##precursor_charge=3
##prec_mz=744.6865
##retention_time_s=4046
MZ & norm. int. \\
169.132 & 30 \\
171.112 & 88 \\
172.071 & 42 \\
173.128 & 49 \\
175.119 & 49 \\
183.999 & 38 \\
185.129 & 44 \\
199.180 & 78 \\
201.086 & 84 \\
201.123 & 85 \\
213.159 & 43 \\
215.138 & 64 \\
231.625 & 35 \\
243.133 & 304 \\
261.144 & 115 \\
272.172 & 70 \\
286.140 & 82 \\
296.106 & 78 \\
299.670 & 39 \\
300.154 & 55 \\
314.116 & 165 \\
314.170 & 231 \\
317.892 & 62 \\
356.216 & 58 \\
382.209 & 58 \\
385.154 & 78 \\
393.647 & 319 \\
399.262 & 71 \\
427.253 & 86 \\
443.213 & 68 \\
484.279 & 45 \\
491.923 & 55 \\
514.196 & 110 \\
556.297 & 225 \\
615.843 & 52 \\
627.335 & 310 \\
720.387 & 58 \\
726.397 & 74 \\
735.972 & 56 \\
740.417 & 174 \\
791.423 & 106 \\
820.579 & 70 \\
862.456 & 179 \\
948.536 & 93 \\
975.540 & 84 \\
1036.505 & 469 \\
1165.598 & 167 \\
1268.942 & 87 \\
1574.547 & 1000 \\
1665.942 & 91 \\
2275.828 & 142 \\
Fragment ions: a2 = 215.138 | b2 = 243.133 | y2 = 261.144 | b3 = 356.216 | b5 = 556.297 | b7 = 740.417
Interpretation: IEIEAIAVQEESGSQGNESLE 85%; alternatively other 15%
Formula: C92H150N24O40
Mass error: -2.9 ppm
Explained intensity: 15%
Bond coverage: 5 of 20
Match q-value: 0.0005
Source protein: Putative translation initiation inhibitor (G4VND5)
Location: 108-128
Neutral mass: 2231.038 Da
Order not fixed by the main ion series: I1-E2, E4-A5, I6-A7, V8-S19, L20-E21

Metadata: Species of origin: Schistosoma mansoni. Recorded for this sample: material: esophageal fragment of adult worm; time: adult, 45 days after mouse infection. Digestion: trypsin. Analysis was carried out on Q Exactive HF.